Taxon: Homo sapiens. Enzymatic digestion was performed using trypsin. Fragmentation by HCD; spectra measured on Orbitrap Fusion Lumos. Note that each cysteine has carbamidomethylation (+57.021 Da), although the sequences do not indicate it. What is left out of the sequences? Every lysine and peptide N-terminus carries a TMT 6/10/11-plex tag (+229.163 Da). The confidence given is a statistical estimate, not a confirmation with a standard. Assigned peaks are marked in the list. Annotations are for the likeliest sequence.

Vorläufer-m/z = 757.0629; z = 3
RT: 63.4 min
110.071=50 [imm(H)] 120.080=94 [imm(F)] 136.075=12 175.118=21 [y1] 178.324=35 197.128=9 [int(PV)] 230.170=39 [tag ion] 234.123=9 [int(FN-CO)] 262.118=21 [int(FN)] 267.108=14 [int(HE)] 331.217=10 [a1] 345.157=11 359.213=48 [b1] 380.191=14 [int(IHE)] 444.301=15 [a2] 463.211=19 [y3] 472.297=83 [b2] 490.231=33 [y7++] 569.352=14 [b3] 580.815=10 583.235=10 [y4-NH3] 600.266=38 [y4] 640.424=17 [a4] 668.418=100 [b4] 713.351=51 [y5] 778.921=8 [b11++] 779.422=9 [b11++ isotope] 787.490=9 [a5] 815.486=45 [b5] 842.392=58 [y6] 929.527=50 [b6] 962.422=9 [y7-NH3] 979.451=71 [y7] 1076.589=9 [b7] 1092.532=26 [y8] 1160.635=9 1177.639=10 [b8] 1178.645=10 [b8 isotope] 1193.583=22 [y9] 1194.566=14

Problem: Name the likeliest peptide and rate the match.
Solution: EIPVFNFTIHEIHCQR
Posterior probability: 0.99
Next best: -

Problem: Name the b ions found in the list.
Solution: b1, b2, b3, b4, b5, b6, b7, b8 and b11.

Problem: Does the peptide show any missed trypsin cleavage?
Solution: None.

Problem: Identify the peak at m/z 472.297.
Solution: The m/z 472.297 peak is b2, meaning the first 2 residues (EI), charge 1+.